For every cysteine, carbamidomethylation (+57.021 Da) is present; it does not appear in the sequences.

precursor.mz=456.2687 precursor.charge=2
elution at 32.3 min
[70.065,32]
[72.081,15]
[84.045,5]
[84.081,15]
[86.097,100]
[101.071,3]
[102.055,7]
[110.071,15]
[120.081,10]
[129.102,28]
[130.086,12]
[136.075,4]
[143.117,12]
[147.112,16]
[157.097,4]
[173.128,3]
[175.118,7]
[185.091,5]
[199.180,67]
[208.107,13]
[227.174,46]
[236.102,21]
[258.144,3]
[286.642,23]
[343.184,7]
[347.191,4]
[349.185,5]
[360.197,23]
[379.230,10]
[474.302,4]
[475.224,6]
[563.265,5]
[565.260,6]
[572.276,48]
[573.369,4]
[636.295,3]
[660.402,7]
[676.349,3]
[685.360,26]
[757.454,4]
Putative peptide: LILPDQGR
Confidence: 99%
Modifications: none; Formula: C40H70N12O12; Calculated mass: 910.5236 Da; Mass error: -0.8 ppm; Share of listed intensity explained: 62%; Cleavages seen: 5 of 7; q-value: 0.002; Observed mass: 910.523 Da; Residues the ladder does not order: Q6-G7
Ions assigned:
[70.065,32] imm(P)
[72.081,15] ?
[84.045,5] imm(Q-17)
[84.081,15] ?
[86.097,100] imm(L/I)
[101.071,3] imm(Q)
[102.055,7] ?
[110.071,15] ?
[120.081,10] ?
[129.102,28] ?
[130.086,12] ?
[136.075,4] ?
[143.117,12] ?
[147.112,16] ?
[157.097,4] ?
[173.128,3] ?
[175.118,7] y1
[185.091,5] ?
[199.180,67] a2
[208.107,13] ?
[227.174,46] b2
[236.102,21] ?
[258.144,3] ?
[286.642,23] y5^2+
[343.184,7] y6^2+
[347.191,4] ?
[349.185,5] ?
[360.197,23] y3
[379.230,10] ?
[474.302,4] ?
[475.224,6] y4
[563.265,5] ?
[565.260,6] ?
[572.276,48] y5
[573.369,4] ?
[636.295,3] ?
[660.402,7] ?
[676.349,3] ?
[685.360,26] y6
[757.454,4] ?

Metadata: Conditions of this sample: material: lung. The proteins had been digested by trypsin. Tandem mass spectra were obtained by HCD.